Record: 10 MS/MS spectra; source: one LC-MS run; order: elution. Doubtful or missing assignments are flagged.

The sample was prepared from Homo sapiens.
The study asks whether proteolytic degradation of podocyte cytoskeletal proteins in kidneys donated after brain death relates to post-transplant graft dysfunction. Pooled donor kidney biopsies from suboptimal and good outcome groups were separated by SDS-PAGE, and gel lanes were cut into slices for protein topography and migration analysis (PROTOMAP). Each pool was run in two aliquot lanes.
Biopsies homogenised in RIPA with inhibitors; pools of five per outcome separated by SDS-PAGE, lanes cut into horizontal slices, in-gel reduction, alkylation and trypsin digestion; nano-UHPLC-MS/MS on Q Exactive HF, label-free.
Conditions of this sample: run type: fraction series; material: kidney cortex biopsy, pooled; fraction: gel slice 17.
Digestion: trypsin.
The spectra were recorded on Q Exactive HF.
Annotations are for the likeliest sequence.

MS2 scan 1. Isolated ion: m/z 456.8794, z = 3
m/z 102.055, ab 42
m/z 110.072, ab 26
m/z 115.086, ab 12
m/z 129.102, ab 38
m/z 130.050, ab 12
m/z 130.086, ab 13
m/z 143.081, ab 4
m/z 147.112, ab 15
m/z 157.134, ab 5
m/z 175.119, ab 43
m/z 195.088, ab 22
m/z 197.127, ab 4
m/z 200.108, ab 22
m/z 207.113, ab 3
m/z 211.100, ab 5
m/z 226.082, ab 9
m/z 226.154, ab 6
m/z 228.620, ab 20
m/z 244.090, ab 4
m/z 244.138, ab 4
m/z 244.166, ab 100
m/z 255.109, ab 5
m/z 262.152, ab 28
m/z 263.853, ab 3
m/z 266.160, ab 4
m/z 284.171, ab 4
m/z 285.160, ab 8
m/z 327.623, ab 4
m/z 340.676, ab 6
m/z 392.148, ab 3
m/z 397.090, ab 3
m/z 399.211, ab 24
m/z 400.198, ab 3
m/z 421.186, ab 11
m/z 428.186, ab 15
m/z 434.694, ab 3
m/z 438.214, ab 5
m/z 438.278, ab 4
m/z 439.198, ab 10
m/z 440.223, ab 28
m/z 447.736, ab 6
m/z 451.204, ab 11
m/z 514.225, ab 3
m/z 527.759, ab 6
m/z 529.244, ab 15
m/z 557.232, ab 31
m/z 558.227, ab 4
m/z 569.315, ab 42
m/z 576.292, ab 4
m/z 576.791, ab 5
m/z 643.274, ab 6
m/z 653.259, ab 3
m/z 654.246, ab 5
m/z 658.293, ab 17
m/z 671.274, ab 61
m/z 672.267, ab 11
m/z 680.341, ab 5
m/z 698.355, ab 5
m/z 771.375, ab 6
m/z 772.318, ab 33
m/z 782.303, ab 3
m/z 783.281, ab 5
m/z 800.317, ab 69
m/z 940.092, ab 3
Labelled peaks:
- 175.119: y1 +R
- 262.152: y2 +S
- 399.211: y3 +H
- 200.108: y3++
- 228.620: y4++ +G
- 569.315: y5 +I
- 285.160: y5++
- 698.355: y6 +E
- 428.186: b3 +[Acetyl]-DRN
- 557.232: b4 +E
- 671.274: b5 +N
- 800.317: b6 +E
- 244.138: y2-H2O
- 438.214: y4-H2O
- 439.198: y4-NH3
- 680.341: y6-H2O
- 340.676: y6-H2O++
- 653.259: b5-H2O
- 654.246: b5-NH3
- 327.623: b5-NH3++
- 782.303: b6-H2O
- 783.281: b6-NH3
- 392.148: b6-NH3++
- 130.050: a1
- 400.198: a3
- 643.274: a5
- 772.318: a6
- 451.204: p-NH3+++
- 195.088: internal-GH
- 102.055: E immonium
- 110.072: H immonium
Top hit: [Acetyl]-DRNENEIGHSR [80%]

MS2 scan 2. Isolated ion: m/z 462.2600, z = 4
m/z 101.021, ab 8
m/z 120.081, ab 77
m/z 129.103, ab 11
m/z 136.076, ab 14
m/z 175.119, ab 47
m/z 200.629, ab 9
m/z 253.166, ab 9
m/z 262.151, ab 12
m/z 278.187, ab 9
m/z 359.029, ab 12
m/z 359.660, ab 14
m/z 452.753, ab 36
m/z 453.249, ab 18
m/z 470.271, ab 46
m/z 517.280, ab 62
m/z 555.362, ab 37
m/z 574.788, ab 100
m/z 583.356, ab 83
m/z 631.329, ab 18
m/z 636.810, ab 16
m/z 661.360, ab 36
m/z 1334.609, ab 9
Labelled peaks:
- 175.119: y1 +R
- 452.753: y7++
- 517.280: y8++ +E
- 574.788: y9++ +D
- 631.329: y10++ +L
- 470.271: b4
- 583.356: b5 +L
- 253.166: b2-NH3
- 453.249: b4-NH3
- 555.362: a5
- 120.081: F immonium
Top hit: LREALLDESRPLFER via the M+2 peak [99%]
Mods: none

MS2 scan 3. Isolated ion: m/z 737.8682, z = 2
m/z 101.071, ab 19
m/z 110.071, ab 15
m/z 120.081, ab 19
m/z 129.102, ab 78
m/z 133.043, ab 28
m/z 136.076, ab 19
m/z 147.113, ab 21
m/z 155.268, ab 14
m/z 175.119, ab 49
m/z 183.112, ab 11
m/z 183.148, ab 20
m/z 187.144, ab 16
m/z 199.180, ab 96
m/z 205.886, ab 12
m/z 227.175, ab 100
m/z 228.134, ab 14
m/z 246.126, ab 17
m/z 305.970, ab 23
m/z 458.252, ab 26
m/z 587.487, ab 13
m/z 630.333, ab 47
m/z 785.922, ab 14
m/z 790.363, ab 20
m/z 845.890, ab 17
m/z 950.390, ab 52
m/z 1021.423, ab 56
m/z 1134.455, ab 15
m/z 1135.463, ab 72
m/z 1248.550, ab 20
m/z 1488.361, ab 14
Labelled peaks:
- 175.119: y1 +R
- 630.333: y5
- 790.363: y6 +C[Carbamidomethyl]
- 950.390: y7 +C[Carbamidomethyl]
- 1021.423: y8 +A
- 1135.463: y9 +N
- 1248.550: y10 +L
- 227.175: b2 +IL
- 458.252: y3-H2O
- 199.180: a2
- 228.134: internal-LN
- 133.043: C(cam) immonium
Top hit: ILLNAC[Carbamidomethyl]C[Carbamidomethyl]PGW[Oxidation]VR [60%]; alternatively ILLNAC[Carbamidomethyl]C[Carbamidomethyl]P[Oxidation]GWVR [15%]

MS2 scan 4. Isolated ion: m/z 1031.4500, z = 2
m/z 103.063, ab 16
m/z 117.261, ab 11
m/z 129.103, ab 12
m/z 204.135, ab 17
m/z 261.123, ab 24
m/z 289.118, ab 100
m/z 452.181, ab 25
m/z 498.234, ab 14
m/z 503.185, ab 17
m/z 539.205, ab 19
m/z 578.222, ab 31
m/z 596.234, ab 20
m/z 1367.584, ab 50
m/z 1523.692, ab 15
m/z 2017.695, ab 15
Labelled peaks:
- 204.135: y2 +GK
- 1367.584: y14
- 1523.692: y16 +GV
- 289.118: b2 +[Delta:H(2)C(2)]-FD
- 452.181: b3 +Y
- 539.205: b4 +S
- 596.234: b5 +G
- 129.103: y1-H2O
- 578.222: b5-H2O
- 261.123: a2
Top hit: [Delta:H(2)C(2)]-FDYSGVGSSDGNSEESTLGK [40%]

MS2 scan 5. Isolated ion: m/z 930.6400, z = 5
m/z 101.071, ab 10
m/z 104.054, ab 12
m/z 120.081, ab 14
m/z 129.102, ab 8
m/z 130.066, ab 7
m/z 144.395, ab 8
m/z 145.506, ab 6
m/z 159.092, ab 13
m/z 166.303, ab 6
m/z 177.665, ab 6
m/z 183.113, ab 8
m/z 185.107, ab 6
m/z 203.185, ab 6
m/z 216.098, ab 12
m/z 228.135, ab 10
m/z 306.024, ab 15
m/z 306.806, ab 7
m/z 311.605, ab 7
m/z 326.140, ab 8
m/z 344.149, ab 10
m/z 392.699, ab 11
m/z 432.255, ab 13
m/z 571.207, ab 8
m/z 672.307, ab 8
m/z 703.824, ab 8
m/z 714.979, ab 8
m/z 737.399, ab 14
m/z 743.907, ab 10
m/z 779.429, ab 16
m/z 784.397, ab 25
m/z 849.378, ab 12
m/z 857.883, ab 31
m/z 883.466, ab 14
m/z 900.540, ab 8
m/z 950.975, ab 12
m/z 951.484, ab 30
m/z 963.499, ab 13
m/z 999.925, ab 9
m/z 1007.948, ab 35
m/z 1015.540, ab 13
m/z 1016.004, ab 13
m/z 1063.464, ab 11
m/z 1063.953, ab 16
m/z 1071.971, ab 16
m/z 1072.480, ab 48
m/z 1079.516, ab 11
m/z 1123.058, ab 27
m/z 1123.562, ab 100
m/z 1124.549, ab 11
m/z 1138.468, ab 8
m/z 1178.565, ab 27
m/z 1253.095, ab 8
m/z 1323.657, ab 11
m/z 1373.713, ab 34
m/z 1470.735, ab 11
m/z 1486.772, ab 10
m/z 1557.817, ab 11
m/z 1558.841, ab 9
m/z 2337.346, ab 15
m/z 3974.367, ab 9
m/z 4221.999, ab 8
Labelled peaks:
- 432.255: y3 +KER
- 900.540: y7
- 1373.713: y11
- 743.907: y12++ +I
- 779.429: y13++ +A
- 1123.058: y19++
- 784.397: b6
- 392.699: b6++
- 883.466: b7 +V
- 857.883: b14++
- 1007.948: b16++ +WN
- 672.307: b16+++
- 1071.971: b17++ +Q
- 714.979: b17+++
- 1178.565: y20-NH3++
- 849.378: b14-NH3++
- 1063.464: b17-NH3++
- 101.071: a1
- 104.054: M immonium
- 120.081: F immonium
- 159.092: W immonium
- 1072.480: b17++ M+1
- 1123.562: y19++ M+1
Top hit: QREEQLVSFDSHEEWNQMQSQEDEVAITEQDLELIKER via the M+3 peak [60%]; alternatively QREEQLVSFDSHEEWNQMQ[Deamidated]SQEDEVAITEQDLELIKER via the M+2 peak [25%]

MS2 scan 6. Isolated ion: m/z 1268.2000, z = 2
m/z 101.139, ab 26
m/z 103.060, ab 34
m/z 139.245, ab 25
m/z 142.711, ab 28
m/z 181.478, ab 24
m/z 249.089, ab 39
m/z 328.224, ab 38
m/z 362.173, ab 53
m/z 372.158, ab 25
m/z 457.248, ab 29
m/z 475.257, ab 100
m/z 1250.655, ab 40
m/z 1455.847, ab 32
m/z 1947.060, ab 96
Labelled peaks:
- 1250.655: y12
- 1947.060: y19
- 328.224: b3 +IIT
- 475.257: b4 +M[Oxidation]
- 457.248: b4-H2O
- 249.089: internal-TM[Oxidation]
- 362.173: internal-ITM[Oxidation]
Top hit: IITM[Oxidation]LPTSINAIEAYSGANGILKK via the M+1 peak [60%]

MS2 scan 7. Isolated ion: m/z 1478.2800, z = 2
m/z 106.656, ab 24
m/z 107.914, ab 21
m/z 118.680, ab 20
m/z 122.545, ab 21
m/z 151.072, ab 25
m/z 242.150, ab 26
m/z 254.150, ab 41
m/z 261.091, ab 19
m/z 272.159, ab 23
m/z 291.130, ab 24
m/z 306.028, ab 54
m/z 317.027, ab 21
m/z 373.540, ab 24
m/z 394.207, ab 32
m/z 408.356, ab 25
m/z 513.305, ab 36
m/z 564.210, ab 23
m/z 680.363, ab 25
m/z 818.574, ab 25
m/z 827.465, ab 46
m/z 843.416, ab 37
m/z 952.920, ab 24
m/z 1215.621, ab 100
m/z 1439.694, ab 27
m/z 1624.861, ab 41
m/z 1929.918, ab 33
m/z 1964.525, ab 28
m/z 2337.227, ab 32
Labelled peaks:
- 680.363: y5
- 843.416: y6 +Y
- 1215.621: y10
- 1624.861: y14
- 272.159: b3 +ISA
- 513.305: b5 +LQ
- 827.465: b9
- 2337.227: y22-H2O
- 254.150: b3-H2O
- 242.150: internal-LQ
Top hit: ISALQSAGVVVSMSPAQLGTTIYKEFEK via the M+1 peak [90%]
Mods: none

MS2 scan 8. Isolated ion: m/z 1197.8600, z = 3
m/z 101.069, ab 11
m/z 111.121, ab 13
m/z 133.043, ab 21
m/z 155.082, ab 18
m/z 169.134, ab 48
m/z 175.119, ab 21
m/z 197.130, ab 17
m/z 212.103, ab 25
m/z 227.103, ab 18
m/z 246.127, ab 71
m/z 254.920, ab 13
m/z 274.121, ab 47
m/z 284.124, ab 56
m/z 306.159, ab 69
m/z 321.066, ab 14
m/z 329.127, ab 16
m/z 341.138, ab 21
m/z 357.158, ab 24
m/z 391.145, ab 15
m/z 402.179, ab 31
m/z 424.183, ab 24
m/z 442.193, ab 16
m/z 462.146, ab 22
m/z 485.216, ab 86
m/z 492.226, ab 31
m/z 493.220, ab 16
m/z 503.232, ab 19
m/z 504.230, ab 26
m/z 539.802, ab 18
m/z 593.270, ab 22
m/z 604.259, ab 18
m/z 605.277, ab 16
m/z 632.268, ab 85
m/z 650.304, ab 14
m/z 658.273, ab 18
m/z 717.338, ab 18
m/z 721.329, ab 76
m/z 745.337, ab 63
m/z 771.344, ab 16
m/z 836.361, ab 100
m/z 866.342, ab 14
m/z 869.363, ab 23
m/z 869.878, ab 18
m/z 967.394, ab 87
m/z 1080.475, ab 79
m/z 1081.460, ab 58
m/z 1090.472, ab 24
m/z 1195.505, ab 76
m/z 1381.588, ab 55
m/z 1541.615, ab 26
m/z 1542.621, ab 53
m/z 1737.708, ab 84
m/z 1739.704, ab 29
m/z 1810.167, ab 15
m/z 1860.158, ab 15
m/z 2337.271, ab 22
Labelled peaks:
- 175.119: y1 +R
- 306.159: y2 +M
- 492.226: y4 +GE
- 593.270: y5 +T
- 721.329: y6 +Q
- 836.361: y7 +D
- 967.394: y8 +M
- 1080.475: y9 +L
- 1195.505: y10 +D
- 1381.588: y11 +W
- 1541.615: y12 +C[Carbamidomethyl]
- 869.363: y14++ +PV
- 274.121: b2 +C[Carbamidomethyl]I
- 402.179: b3 +Q
- 503.232: b4 +T
- 1081.460: y19-NH3++
- 485.216: b4-H2O
- 745.337: b6-H2O
- 133.043: a1
- 246.127: a2
- 155.082: internal-GP
- 169.134: internal-PV-CO
- 197.130: internal-PV
- 227.103: internal-PE
- 284.124: internal-GPE
- 321.066: internal-C[Carbamidomethyl]C[Carbamidomethyl]
- 357.158: internal-PVC[Carbamidomethyl]
- 462.146: internal-C[Carbamidomethyl]WD
- 771.344: internal-PVC[Carbamidomethyl]WDL
- 101.069: Q immonium
- 504.230: b4 M+1
- 1542.621: y12 M+1
Top hit: C[Carbamidomethyl]IQTFP[Oxidation]TC[Carbamidomethyl]C[Carbamidomethyl]LLGPEGTPVC[Carbamidomethyl]WDLMDQTGEMR via the M+3 peak [45%]; alternatively C[Carbamidomethyl]IQTFPTC[Carbamidomethyl]C[Carbamidomethyl]LLGP[Oxidation]EGTPVC[Carbamidomethyl]WDLMDQTGEMR via the M+3 peak [45%]; alternatively C[Carbamidomethyl]IQTFPTC[Carbamidomethyl]C[Carbamidomethyl]LLGPEGTP[Oxidation]VC[Carbamidomethyl]WDLMDQTGEMR via the M+3 peak [10%]

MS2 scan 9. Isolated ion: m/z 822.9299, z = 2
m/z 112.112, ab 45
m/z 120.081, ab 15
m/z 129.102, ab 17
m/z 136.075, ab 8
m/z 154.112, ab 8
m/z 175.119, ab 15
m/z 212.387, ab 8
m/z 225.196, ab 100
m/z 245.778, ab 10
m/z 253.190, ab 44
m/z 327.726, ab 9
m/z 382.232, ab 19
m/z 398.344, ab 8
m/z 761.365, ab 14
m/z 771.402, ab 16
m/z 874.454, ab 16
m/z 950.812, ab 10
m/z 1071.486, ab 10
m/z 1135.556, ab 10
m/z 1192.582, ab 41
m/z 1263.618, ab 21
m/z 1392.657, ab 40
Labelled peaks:
- 175.119: y1 +R
- 761.365: y6
- 874.454: y7 +I
- 1135.556: y9 +NF
- 1192.582: y10 +G
- 1263.618: y11 +A
- 1392.657: y12 +E
- 253.190: b2 +[Delta:H(2)C(2)]-LL
- 382.232: b3 +E
- 771.402: b7
- 112.112: a1
- 225.196: a2
- 120.081: F immonium
Top hit: [Delta:H(2)C(2)]-LLEAGNFIC[Carbamidomethyl]QALNR [60%]

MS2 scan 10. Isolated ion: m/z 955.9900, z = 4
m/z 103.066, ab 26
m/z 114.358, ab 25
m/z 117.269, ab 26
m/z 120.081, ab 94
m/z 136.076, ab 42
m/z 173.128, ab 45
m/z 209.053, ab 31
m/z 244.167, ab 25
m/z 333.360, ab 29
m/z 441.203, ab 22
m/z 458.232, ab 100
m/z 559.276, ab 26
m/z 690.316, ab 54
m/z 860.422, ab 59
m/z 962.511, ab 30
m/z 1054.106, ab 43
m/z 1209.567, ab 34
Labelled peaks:
- 458.232: y4
- 559.276: y5 +T
- 690.316: y6 +M
- 860.422: y8 +GI
- 1209.567: y11 +FTT
- 441.203: y4-NH3
- 120.081: F immonium
- 136.076: Y immonium
Top hit: LQQKHPEDVLSYPQLFAAGMLSGVFTTGIMTPGER via the M+2 peak [55%]